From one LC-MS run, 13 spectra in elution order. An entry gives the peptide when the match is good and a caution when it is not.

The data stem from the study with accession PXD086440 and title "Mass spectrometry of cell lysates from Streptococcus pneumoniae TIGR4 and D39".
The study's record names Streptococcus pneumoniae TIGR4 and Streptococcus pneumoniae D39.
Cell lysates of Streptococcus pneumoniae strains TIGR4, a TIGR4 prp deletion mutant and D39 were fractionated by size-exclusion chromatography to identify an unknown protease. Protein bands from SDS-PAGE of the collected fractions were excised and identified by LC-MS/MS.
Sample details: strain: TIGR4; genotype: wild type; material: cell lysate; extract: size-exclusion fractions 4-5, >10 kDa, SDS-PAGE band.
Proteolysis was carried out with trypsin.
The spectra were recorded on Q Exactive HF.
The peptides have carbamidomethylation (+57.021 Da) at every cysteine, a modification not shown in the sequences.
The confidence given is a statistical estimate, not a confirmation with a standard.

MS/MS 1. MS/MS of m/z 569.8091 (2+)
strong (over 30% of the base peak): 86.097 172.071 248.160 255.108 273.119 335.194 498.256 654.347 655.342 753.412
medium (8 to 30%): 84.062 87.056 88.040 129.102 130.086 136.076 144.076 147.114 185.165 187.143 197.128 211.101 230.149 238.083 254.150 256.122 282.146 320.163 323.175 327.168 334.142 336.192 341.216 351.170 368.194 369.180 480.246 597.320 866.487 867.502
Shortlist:
1. NGTLVGVYSTK (prob. 0.99)
Chemical formula: C50H83N13O17
Theoretical neutral mass: 1137.6030 Da
Source protein: Aminopeptidase (pepN, A0A0H2ZN13)
Residues: 202-212
Observed mass: 1137.604 Da
Fragment matches: 147.114 -> y_1, 248.160 -> y_2, 335.194 -> y_3, 498.256 -> y_4, 597.320 -> y_5, 654.347 -> y_6, 753.412 -> y_7, 866.487 -> y_8, 172.071 -> b_2, 273.119 -> b_3, 129.102 -> y_1-H2O, 130.086 -> y_1-NH3, 230.149 -> y_2-H2O, 480.246 -> y_4-H2O, 255.108 -> b_3-H2O, 368.194 -> b_4-H2O, 369.180 -> b_4-NH3, 87.056 -> a_1, 144.076 -> a_2, 320.163 -> int. GVY, 86.097 -> immonium L/I, 136.076 -> immonium Y

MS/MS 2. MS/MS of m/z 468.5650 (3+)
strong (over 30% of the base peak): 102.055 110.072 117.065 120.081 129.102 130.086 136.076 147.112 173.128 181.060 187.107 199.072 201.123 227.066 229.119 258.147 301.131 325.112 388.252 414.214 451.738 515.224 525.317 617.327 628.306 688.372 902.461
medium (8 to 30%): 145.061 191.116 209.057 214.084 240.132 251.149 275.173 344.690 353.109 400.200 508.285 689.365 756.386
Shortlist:
1. EDGSLDVYHIQK (prob. 0.99)
Chemical formula: C61H94N16O22
Theoretical neutral mass: 1402.6729 Da
Source protein: DNA-directed RNA polymerase subunit beta (rpoB, Q04IK6)
Residues: 699-710
Observed mass: 1402.673 Da
Fragment matches: 147.112 -> y_1, 275.173 -> y_2, 388.252 -> y_3, 525.317 -> y_4, 688.372 -> y_5, 344.690 -> y_5(2+), 902.461 -> y_7, 451.738 -> y_7(2+), 508.285 -> y_8(2+), 129.102 -> y_1-H2O, 130.086 -> y_1-NH3, 258.147 -> y_2-NH3, 227.066 -> b_2-H2O, 102.055 -> a_1, 414.214 -> int. YHI, 515.224 -> int. DVYH, 110.072 -> immonium H, 136.076 -> immonium Y

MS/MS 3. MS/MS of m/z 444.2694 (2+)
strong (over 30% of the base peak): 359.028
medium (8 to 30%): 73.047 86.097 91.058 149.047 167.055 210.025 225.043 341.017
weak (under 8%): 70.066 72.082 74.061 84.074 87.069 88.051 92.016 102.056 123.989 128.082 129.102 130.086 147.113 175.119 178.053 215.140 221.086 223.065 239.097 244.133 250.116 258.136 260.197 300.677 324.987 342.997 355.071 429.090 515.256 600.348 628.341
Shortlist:
1. TREQLLK (prob. 0.80)
Observed mass: 886.524 Da
Fragment matches: 147.113 -> y_1, 260.197 -> y_2, 515.256 -> b_4, 258.136 -> b_4(2+), 628.341 -> b_5, 129.102 -> y_1-H2O, 130.086 -> y_1-NH3, 74.061 -> a_1, 600.348 -> a_5, 86.097 -> immonium L/I, 102.056 -> immonium E

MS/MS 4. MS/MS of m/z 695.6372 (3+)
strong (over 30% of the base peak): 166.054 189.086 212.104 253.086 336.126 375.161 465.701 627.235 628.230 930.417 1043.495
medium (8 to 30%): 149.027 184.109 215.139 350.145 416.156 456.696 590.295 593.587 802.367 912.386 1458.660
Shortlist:
1. ESHPHDVQITNEAPNYSM[Oxidation] (prob. 0.90)
Chemical formula: C87H129N25O33S
Theoretical neutral mass: 2083.8905 Da
Source protein: Inosine-5'-monophosphate dehydrogenase (guaB, A0A0H2ZNT2)
Residues: 475-492
Observed mass: 2083.890 Da
Fragment matches: 166.054 -> y_1, 253.086 -> y_2, 416.156 -> y_3, 627.235 -> y_5, 930.417 -> b_8, 465.701 -> b_8(2+), 1043.495 -> b_9, 1458.660 -> b_13, 336.126 -> b_3-H2O, 912.386 -> b_8-H2O, 456.696 -> b_8-H2O(2+), 189.086 -> a_2, 184.109 -> int. PN-CO, 212.104 -> int. PN, 215.139 -> int. IT, 350.145 -> int. PHD

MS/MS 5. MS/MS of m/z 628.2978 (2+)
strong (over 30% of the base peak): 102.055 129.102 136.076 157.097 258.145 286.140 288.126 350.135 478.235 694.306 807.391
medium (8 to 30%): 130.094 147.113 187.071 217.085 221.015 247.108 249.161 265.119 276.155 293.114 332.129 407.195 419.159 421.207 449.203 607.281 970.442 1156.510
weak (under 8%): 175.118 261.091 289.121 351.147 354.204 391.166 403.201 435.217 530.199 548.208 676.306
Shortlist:
1. VGEYISEAMEK (prob. 0.99)
Chemical formula: C54H86N12O20S
Theoretical neutral mass: 1254.5802 Da
Source protein: Chaperonin GroEL (groEL, Q04IQ3)
Residues: 156-166
Observed mass: 1254.581 Da
Fragment matches: 147.113 -> y_1, 276.155 -> y_2, 407.195 -> y_3, 478.235 -> y_4, 607.281 -> y_5, 694.306 -> y_6, 807.391 -> y_7, 1156.510 -> y_10, 157.097 -> b_2, 286.140 -> b_3, 449.203 -> b_4, 129.102 -> a_2, 258.145 -> a_3, 421.207 -> a_4, 187.071 -> int. GE, 261.091 -> int. ME, 265.119 -> int. EY-CO, 293.114 -> int. EY, 332.129 -> int. EAM, 350.135 -> int. GEY, 419.159 -> int. SEAM, 102.055 -> immonium E, 136.076 -> immonium Y

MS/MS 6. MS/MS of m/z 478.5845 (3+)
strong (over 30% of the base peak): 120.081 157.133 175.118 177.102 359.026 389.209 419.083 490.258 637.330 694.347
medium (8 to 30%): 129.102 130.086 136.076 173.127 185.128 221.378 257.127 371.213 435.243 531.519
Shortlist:
1. IAEAQGAVGFTVDR (prob. 0.90)
Chemical formula: C62H100N18O21
Theoretical neutral mass: 1432.7310 Da
Source protein: Pyruvate oxidase (spxB, Q54970)
Residues: 498-511
Observed mass: 1432.732 Da
Fragment matches: 175.118 -> y_1, 389.209 -> y_3, 490.258 -> y_4, 637.330 -> y_5, 694.347 -> y_6, 185.128 -> b_2, 157.133 -> a_2, 120.081 -> immonium F

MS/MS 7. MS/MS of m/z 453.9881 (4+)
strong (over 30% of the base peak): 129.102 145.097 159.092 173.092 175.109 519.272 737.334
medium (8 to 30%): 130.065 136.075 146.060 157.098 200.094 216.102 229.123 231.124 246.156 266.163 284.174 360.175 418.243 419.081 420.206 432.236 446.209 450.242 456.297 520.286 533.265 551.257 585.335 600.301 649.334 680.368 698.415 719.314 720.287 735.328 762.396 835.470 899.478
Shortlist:
1. SQGVEIGDKHIEVM[Oxidation]VR (prob. 0.90)
Chemical formula: C76H129N23O26S
Theoretical neutral mass: 1811.9200 Da
Source protein: DNA-directed RNA polymerase subunit beta' (rpoC, Q04IK7)
Residues: 1059-1074
Observed mass: 1811.923 Da
Fragment matches: 649.334 -> y_5, 899.478 -> y_7, 450.242 -> y_7(2+), 456.297 -> y_4-CH4SO, 585.335 -> y_5-CH4SO, 418.243 -> y_7-CH4SO(2+), 762.396 -> y_13-NH3(2+)

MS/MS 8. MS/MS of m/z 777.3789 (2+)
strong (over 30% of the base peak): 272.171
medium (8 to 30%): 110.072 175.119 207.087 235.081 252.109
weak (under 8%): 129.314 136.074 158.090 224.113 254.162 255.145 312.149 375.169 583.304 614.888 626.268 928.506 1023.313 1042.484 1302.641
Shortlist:
1. HNPYNPTFPVDPR (prob. 0.90)
Chemical formula: C71H100N20O20
Theoretical neutral mass: 1552.7423 Da
Source protein: L-lactate oxidase (lctO, A0A0H2ZRA5)
Residues: 361-373
Observed mass: 1552.743 Da
Fragment matches: 175.119 -> y_1, 272.171 -> y_2, 1302.641 -> y_11, 252.109 -> b_2, 626.268 -> b_5, 158.090 -> y_1-NH3, 254.162 -> y_2-H2O, 255.145 -> y_2-NH3, 235.081 -> b_2-NH3, 224.113 -> a_2, 375.169 -> int. NPY, 110.072 -> immonium H, 136.074 -> immonium Y

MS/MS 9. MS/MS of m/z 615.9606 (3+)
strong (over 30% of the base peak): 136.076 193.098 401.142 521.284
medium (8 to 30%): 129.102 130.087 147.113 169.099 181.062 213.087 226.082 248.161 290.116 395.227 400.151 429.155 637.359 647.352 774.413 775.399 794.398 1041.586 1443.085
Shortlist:
1. ENGYEPDPAVHEIFTK (prob. 0.90)
Chemical formula: C83H120N20O28
Theoretical neutral mass: 1844.8581 Da
Source protein: Formate acetyltransferase (pflB, A0A0H2ZQE4)
Residues: 127-142
Observed mass: 1844.860 Da
Fragment matches: 147.113 -> y_1, 248.161 -> y_2, 395.227 -> y_3, 637.359 -> y_5, 774.413 -> y_6, 1041.586 -> y_9, 521.284 -> y_9(2+), 129.102 -> y_1-H2O, 130.087 -> y_1-NH3, 226.082 -> b_2-H2O, 213.087 -> int. PD, 647.352 -> int. PAVHEI, 136.076 -> immonium Y

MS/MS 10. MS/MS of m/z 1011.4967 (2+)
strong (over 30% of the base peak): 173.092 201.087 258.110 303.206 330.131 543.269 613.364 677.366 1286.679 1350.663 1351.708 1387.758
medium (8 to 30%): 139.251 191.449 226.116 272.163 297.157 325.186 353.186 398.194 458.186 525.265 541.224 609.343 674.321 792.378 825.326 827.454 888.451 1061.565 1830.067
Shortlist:
1. AEEAGITPQAYVDGM[Oxidation]AVGVK (prob. 0.90)
Chemical formula: C87H140N22O31S
Theoretical neutral mass: 2020.9776 Da
Source protein: Methionine--tRNA ligase (metG, P67580)
Residues: 61-80
Observed mass: 2020.979 Da
Fragment matches: 303.206 -> y_3, 677.366 -> y_7, 792.378 -> y_8, 1350.663 -> y_13, 201.087 -> b_2, 330.131 -> b_3, 458.186 -> b_5, 613.364 -> y_7-CH4SO, 1061.565 -> y_11-CH4SO, 1286.679 -> y_13-CH4SO, 173.092 -> a_2, 258.110 -> int. EAG, 272.163 -> int. GIT, 297.157 -> int. PQA

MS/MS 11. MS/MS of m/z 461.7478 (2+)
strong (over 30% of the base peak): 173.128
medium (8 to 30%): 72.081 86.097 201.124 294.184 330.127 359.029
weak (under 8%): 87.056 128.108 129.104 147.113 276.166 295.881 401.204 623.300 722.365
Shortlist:
1. SIVDDVFK (prob. 0.99)
Chemical formula: C42H67N9O14
Theoretical neutral mass: 921.4807 Da
Source protein: Uncharacterized protein (SP_1145, A0A0H2UQ82)
Residues: 178-185
Observed mass: 921.481 Da
Fragment matches: 147.113 -> y_1, 294.184 -> y_2, 623.300 -> y_5, 722.365 -> y_6, 201.124 -> b_2, 173.128 -> a_2, 72.081 -> immonium V, 86.097 -> immonium L/I

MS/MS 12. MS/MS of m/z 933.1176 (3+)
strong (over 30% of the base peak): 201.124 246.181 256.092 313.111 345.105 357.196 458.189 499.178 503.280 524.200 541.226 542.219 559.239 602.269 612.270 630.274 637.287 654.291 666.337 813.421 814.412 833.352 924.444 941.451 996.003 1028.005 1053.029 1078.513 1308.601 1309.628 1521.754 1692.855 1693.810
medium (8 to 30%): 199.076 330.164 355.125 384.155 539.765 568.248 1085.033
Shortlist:
1. GSEGADLISM[Oxidation]KGDVITEHQFYEQVK (prob. 0.90)
Chemical formula: C121H189N31O43S
Theoretical neutral mass: 2796.3276 Da
Source protein: Foldase protein PrsA (prsA, Q04KU8)
Residues: 24-48
Observed mass: 2796.331 Da
Fragment matches: 246.181 -> y_2, 503.280 -> y_4, 666.337 -> y_5, 813.421 -> y_6, 1078.513 -> y_8, 539.765 -> y_8(2+), 1308.601 -> y_10, 1692.855 -> y_14, 1028.005 -> y_17(2+), 630.274 -> b_7, 924.444 -> y_7-NH3, 256.092 -> b_3-H2O, 313.111 -> b_4-H2O, 384.155 -> b_5-H2O, 499.178 -> b_6-H2O, 612.270 -> b_7-H2O, 201.124 -> int. IS

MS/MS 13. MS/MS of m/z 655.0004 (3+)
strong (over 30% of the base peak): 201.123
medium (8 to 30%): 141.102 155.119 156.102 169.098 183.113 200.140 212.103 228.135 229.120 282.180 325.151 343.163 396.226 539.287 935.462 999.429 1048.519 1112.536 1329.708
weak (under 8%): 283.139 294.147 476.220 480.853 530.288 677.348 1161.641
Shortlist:
1. DININPALIEEFGKDM[Oxidation]K (prob. 0.90)
Chemical formula: C86H139N21O29S
Theoretical neutral mass: 1961.9768 Da
Source protein: Phosphoglucomutase (pgm, A0A0H2ZN08)
Residues: 215-231
Observed mass: 1961.979 Da
Fragment matches: 294.147 -> y_2, 999.429 -> y_8, 1112.536 -> y_9, 229.120 -> b_2, 343.163 -> b_3, 1329.708 -> y_12-CH4SO, 325.151 -> b_3-H2O, 201.123 -> a_2, 141.102 -> int. PA-CO, 169.098 -> int. PA, 200.140 -> int. IN-CO, 212.103 -> int. NP, 228.135 -> int. IN, 283.139 -> int. NPA, 396.226 -> int. INPA